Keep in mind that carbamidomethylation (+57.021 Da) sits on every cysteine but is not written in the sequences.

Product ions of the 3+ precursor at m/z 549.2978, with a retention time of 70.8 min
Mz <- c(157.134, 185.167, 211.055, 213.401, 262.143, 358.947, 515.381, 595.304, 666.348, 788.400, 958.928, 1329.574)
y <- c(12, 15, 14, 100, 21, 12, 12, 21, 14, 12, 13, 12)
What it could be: {"IVNEPTAAALAYGLDK": "60%"}
Peak identities: a2 (185.167), y2 (262.143), y5 (595.304), y6 (666.348)

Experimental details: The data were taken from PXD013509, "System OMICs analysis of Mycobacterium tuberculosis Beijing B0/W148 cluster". The biological source of the sample is Mycobacterium tuberculosis. Sample details: material: cells; medium: Middlebrook 7H9 with OADC; extract: whole-cell lysate, in-gel trypsin digest. Protein cleavage by trypsin. Spectra were acquired on Q Exactive.